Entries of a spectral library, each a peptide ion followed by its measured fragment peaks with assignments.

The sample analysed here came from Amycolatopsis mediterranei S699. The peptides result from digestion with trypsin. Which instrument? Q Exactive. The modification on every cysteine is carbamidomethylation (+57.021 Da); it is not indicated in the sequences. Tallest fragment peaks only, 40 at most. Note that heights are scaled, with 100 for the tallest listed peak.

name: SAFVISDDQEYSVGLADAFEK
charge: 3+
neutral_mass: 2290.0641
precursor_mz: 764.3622
masses: [159.076,159.112,178.053,185.164,207.590,207.614,261.124,276.156,306.144,377.216,405.213,423.221,494.257,518.297,575.189,609.286,680.320,681.334,793.403,850.428,852.418,935.442,949.490,1036.519,1199.598,1200.562,1395.333]
heights: [11,9,25,7,29,29,11,8,68,11,57,12,13,23,10,9,36,11,29,100,12,9,23,23,10,10,8]
annotation: ["b2",null,null,null,null,null,null,"y2","b3","a4","b4","y3","y4","b5",null,"y5","y6",null,"y7","y8",null,"y17-NH3++","y9","y10","y11",null,null]
ID confidence: confident

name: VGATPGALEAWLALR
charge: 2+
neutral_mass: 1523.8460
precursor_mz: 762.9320
masses: [157.097,175.119,178.052,183.113,207.986,226.120,228.136,230.114,296.039,311.170,598.844,729.434,858.480,941.289,971.564,1099.618,1196.676]
heights: [7,8,9,8,49,12,16,8,7,12,44,14,14,7,12,21,100]
annotation: ["b2","y1",null,null,null,"int. PGA","b3","int. GAT",null,"b4-H2O","y11++","y6","y7",null,"y8","y10","y11"]
ID confidence: confident

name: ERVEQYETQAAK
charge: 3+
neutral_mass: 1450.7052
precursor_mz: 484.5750
masses: [101.071,102.055,129.102,130.086,136.076,147.113,167.092,175.119,197.129,199.144,208.202,218.149,230.113,247.106,268.140,286.150,288.202,289.186,301.150,341.144,363.176,367.209,400.218,496.252,513.278,514.262,518.293,531.286,627.302,627.807,629.326,630.324,642.320,647.336,682.277,775.390,805.382,806.385,810.392,811.398]
heights: [18,26,23,9,100,16,12,10,11,9,8,17,11,10,7,8,20,22,10,9,7,14,9,12,12,35,42,13,9,12,13,27,48,27,7,8,9,10,10,14]
annotation: ["imm. Q","a1","y1-H2O","y1-NH3","imm. Y","y1",null,null,null,null,null,"y2","int. TQ",null,"b2-H2O","b2",null,"y3","int. TQA",null,null,"b3-H2O","y4-NH3","b4-H2O","int. RVEQ","b4","y5",null,null,null,"y6-H2O",null,"b5","y6",null,null,"b6",null,"y7",null]
ID confidence: confident